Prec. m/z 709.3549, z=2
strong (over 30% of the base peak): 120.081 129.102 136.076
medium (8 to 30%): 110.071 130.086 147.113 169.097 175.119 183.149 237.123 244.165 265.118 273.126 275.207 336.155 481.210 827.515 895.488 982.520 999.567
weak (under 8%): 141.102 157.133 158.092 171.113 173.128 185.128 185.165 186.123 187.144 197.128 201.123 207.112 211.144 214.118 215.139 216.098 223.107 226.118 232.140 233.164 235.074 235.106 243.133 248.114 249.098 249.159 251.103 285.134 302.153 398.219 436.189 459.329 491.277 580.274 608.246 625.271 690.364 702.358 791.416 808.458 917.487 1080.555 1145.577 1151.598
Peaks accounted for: 147.11 is y1 +K, 275.21 is y2 +K, 459.33 is y4 +AL, 808.46 is y7 +SFD, 895.49 is y8 +S, 982.52 is y9 +S, 1145.58 is y10 +Y, 273.13 is b2 +[Formyl]-ML, 436.19 is b3 +Y, 129.10 is y1-H2O, 130.09 is y1-NH3, 120.08 is immonium F, 136.08 is immonium Y
Likeliest peptide: [Formyl]-MLYSSSFDALKK
Posterior probability: 0.85
Not ruled out: something else (0.15)
Modified residues: formylation on the N-terminus
Formula: C64H100N14O20S
Precursor error: -0.5 ppm
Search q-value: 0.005

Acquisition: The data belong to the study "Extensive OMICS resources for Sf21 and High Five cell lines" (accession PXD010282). The study's record names Spodoptera frugiperda and Trichoplusia ni. Sample details: strain: Sf21; material: cells; extract: tryptic peptides, high pH reversed-phase prefractionated; method: MaxQuant Andromeda peak list, HCD FTMS. Proteolytic enzyme: trypsin. Peaks come from MaxQuant's processed lists, in which most multiply charged fragments are given as 1+.